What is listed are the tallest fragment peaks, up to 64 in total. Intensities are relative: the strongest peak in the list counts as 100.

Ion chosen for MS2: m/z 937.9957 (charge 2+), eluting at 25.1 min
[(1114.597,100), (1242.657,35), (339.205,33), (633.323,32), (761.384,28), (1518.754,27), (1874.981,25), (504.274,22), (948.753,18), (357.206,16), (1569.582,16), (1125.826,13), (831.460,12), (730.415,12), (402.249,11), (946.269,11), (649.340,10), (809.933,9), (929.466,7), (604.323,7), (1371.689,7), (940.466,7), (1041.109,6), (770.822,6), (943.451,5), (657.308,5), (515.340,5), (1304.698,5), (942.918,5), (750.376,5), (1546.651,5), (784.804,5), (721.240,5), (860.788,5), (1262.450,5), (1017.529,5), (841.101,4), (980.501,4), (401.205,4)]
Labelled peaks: {"y9+": 1114.597, "y10+": 1242.657, "b3-H2O+": 339.205, "b5+": 633.323, "b6+": 761.384, "y12+": 1518.754, "b4+": 504.274, "b3+": 357.206, "y7+": 831.460, "y6+": 730.415, "y3+": 402.249, "precursor-NH3++": 929.466, "y11+": 1371.689, "y4+": 515.340, "y8+": 1017.529}
Putative peptide: (+57.02)-VTVFEQPWTNTLQVR - 75%
Precursor neutral mass: 1873.977 Da

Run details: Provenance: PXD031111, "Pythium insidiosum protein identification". Sample species: Pythium sp. PV So7. Sample details: strain: Pi-S; material: cell-free culture filtrate; medium: Sabouraud dextrose broth; time: 7 days; treatment: 25 °C (ambient temperature). Peptides were produced with trypsin as the protease. Mass spectrometer: Bruker Daltonics micrOTOF series.